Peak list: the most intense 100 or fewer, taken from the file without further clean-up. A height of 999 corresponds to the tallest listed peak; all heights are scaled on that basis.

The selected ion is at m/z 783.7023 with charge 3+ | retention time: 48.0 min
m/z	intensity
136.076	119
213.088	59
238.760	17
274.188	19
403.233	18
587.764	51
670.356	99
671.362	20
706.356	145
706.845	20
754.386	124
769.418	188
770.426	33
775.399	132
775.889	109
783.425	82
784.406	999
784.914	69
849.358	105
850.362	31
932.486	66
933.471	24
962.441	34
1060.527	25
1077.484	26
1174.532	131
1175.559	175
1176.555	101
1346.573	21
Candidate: RAELAEVYAGDPDLSDEDEVR
Match confidence: high, 99%
Mods: none
Molecular formula: C98H153N27O40
Precursor error: +3.5 ppm
Matched intensity: 43%
Cleavages seen: 11 of 20
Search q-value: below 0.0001
Protein match: beta-N-acetylhexosaminidase (BruAb1_0891, Q57DM8)
Organism: Brucella abortus
Measured neutral mass: 2348.085 Da
Labelled peaks: 136.076: Imm-Y, 213.088: int(DP), 274.188: y2+, 403.233: y3+, 587.764: y10++, 670.356: b6+, 671.362: b6+ 13C, 769.418: b7+, 770.426: b7+ 13C, 849.358: y7+, 850.362: y7+ 13C, 932.486: b8+, 962.441: y8+, 1060.527: b10+, 1077.484: y9+, 1174.532: y10+, 1175.559: b11+, 1176.555: b11+ 13C, 1346.573: y12+

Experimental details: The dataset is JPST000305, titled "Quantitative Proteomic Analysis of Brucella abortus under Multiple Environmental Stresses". Sample source (organism): Brucella abortus. The sample: strain: 104-M; material: cells. Proteins were proteolysed with trypsin. MS used: Q Exactive.